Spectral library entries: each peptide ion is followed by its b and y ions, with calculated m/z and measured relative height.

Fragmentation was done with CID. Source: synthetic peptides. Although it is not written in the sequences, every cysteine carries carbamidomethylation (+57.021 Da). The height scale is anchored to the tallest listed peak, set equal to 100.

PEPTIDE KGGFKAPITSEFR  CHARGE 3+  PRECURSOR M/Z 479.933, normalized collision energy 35
655.35, 100 (y12++)
639.31, 39 (y5)
322.19, 24 (y2)
425.23, 19 (y7++)
460.75, 15 (y8++)
538.26, 15 (y4)
400.24, 12 (b8++)
849.45, 11 (y7)
558.81, 8 (b11++)
589.35, 7 (b6)
451.23, 6 (y3)
518.31, 6 (b5)
752.39, 5 (y6)
598.33, 4 (y10++)
920.48, 4 (y8)
343.70, 3 (b7++)
390.21, 3 (b4)
626.84, 3 (y11++)
320.16, 2 (y5++)
450.77, 2 (b9++)
175.12, 1 (y1)
295.18, 1 (b6++)
494.28, 1 (b10++)
524.79, 1 (y9++)
632.34, 1 (b12++)
799.48, 1 (b8)

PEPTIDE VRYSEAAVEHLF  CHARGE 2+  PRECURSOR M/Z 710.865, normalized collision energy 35
571.78, 100 (b10++)
628.33, 72 (b11++)
1005.50, 45 (b9)
876.46, 23 (b8)
661.33, 21 (y11++)
635.31, 10 (b5)
644.34, 9 (y5)
416.23, 8 (y3)
545.27, 8 (y4)
777.39, 8 (b7)
1142.56, 7 (b10)
503.25, 5 (b9++)
786.41, 4 (y7)
279.17, 2 (y2)
438.73, 2 (b8++)
583.28, 2 (y10++)
1165.55, 2 (y10)
256.18, 1 (b2)
393.71, 1 (y7++)
506.27, 1 (b4)

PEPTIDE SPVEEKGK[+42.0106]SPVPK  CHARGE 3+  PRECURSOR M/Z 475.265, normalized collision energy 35
620.35, 100 (y11++)
570.82, 50 (y10++)
506.30, 16 (y9++)
244.17, 10 (y2)
590.81, 10 (b11++)
639.34, 9 (b12++)
440.29, 8 (y4)
185.09, 7 (b2)
284.16, 7 (b3)
668.88, 7 (y12++)
441.77, 5 (y8++)
527.32, 4 (y5)
413.20, 3 (b4)
147.11, 2 (y1)
377.73, 2 (y7++)
449.24, 2 (b8++)
542.25, 2 (b5)
670.34, 2 (b6)
754.45, 2 (y7)
492.75, 1 (b9++)
541.28, 1 (b10++)
897.47, 1 (b8)

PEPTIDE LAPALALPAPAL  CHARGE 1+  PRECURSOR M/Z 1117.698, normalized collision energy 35
650.42, 100 (b7)
818.51, 65 (b9)
468.28, 49 (y5)
537.34, 40 (b6)
933.58, 39 (y10)
986.60, 29 (b11)
466.30, 18 (b5)
581.37, 18 (y6)
353.22, 8 (b4)
747.48, 7 (b8)
652.40, 3 (y7)
765.49, 3 (y8)
915.57, 3 (b10)

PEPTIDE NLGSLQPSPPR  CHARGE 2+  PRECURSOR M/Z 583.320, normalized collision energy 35
553.31, 100 (y5)
613.33, 39 (b6)
938.51, 33 (y9)
681.37, 28 (y6)
369.22, 20 (y3)
794.45, 13 (y7)
797.42, 10 (b8)
228.13, 9 (b2)
881.48, 9 (y8)
485.27, 8 (b5)
372.19, 6 (b4)
469.76, 5 (y9++)
526.30, 5 (y10++)
456.26, 4 (y4)
285.16, 3 (b3)
710.38, 3 (b7)

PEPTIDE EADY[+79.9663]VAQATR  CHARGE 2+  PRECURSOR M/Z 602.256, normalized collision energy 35
546.30, 100 (y5)
347.20, 86 (y3)
475.26, 61 (y4)
502.22, 46 (y8++)
645.37, 32 (y6)
276.17, 28 (y2)
857.31, 12 (b7)
658.21, 11 (b5)
1003.42, 10 (y8)
729.25, 9 (b6)
888.40, 8 (y7)
175.12, 6 (y1)
928.34, 6 (b8)
559.14, 5 (b4)
1029.39, 5 (b9)
444.70, 3 (y7++)
537.73, 3 (y9++)

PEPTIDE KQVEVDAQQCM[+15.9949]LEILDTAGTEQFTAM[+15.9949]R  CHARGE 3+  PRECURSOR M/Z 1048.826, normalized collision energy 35
1056.48, 100 (y9)
1009.48, 81 (b17++)
898.41, 79 (y7)
1026.52, 76 (b9)
999.46, 67 (y8)
901.44, 64 (b15++)
844.90, 59 (b14++)
1326.12, 57 (b23++)
1188.56, 50 (b21++)
1228.56, 48 (y11)
1343.59, 48 (y12)
769.37, 47 (y6)
1252.59, 45 (b22++)
1376.64, 43 (b24++)
958.96, 41 (b16++)
770.40, 40 (b7)
494.24, 38 (y4)
641.31, 38 (y5)
788.36, 36 (b13++)
1127.52, 36 (y10)
1485.68, 36 (b26++)
906.45, 34 (y16++)
1456.67, 34 (y13)
1073.51, 26 (b19++)
1223.56, 24 (y21++)
393.19, 22 (y3)
699.37, 22 (b6)
1412.16, 21 (b25++)
1124.01, 19 (y19++)
1281.07, 19 (y22++)
584.34, 17 (b5)
1333.59, 17 (b11)
979.96, 16 (y17++)
1446.67, 14 (b12)
1575.71, 14 (b13)
485.27, 12 (b4)
785.38, 12 (y14++)
1188.04, 12 (y20++)
1330.60, 12 (y23++)
1059.98, 10 (y18++)
1186.55, 10 (b10)
1395.12, 10 (y24++)
528.74, 9 (y9++)
564.26, 9 (y10++)
723.84, 9 (b12++)
1569.76, 9 (y14)
322.15, 7 (y2)
614.78, 7 (y11++)
667.30, 7 (b11++)
672.30, 7 (y12++)
849.90, 7 (y15++)
1444.66, 7 (y25++)
1688.80, 7 (b14)
356.23, 5 (b3)
500.23, 5 (y8++)
728.84, 5 (y13++)
1698.80, 5 (y15)
1801.88, 5 (b15)
449.74, 3 (b8++)
593.78, 3 (b10++)
385.19, 2 (y6++)
513.76, 2 (b9++)
1508.69, 2 (y26++)
1916.91, 2 (b16)

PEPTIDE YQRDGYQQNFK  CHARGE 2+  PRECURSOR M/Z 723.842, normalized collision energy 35
563.26, 100 (b4)
884.43, 90 (y7)
911.40, 79 (b7)
1039.46, 79 (b8)
1153.50, 54 (b9)
650.79, 46 (b10++)
783.34, 45 (b6)
1300.57, 43 (b10)
642.31, 39 (y10++)
577.25, 38 (b9++)
999.45, 34 (y8)
294.18, 26 (y2)
408.22, 26 (y3)
448.23, 25 (b3)
578.28, 22 (y9++)
620.28, 20 (b5)
1155.55, 20 (y9)
536.28, 15 (y4)
664.34, 15 (y5)
292.13, 12 (b2)
520.23, 11 (b8++)
827.40, 8 (y6)
456.20, 6 (b7++)
1283.61, 6 (y10)
500.23, 5 (y8++)
392.17, 4 (b6++)
414.21, 2 (y6++)

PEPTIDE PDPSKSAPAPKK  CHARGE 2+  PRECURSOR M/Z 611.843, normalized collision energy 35
505.80, 100 (y10++)
1010.60, 11 (y10)
698.42, 9 (y7)
372.26, 7 (y3)
851.43, 7 (b9)
540.35, 6 (y5)
538.79, 5 (b11++)
213.09, 4 (b2)
563.32, 4 (y11++)
525.27, 3 (b5)
683.34, 3 (b7)
1076.57, 3 (b11)
397.17, 2 (b4)
826.51, 2 (y8)
413.76, 1 (y8++)
443.30, 1 (y4)
913.55, 1 (y9)

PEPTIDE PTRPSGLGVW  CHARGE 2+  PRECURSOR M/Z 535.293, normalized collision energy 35
865.49, 100 (b9)
433.25, 73 (b9++)
205.10, 36 (y1)
766.42, 31 (b8)
355.21, 21 (b3)
383.71, 20 (b8++)
709.40, 18 (b7)
715.38, 12 (y7)
304.17, 5 (y2)
596.32, 3 (b6)
871.48, 3 (y8)
361.19, 2 (y3)
199.11, 1 (b2)
474.27, 1 (y4)
972.53, 1 (y9)

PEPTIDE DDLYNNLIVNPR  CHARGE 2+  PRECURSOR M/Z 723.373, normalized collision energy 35
386.21, 100 (y3)
485.28, 71 (y4)
598.37, 65 (y5)
1060.53, 62 (b9)
272.17, 44 (y2)
1174.57, 36 (b10)
939.54, 30 (y8)
848.38, 29 (b7)
961.46, 26 (b8)
711.45, 15 (y6)
825.49, 14 (y7)
1102.60, 13 (y9)
608.35, 12 (y10++)
344.15, 11 (b3)
507.21, 8 (b4)
551.80, 8 (y9++)
621.25, 5 (b5)
735.29, 3 (b6)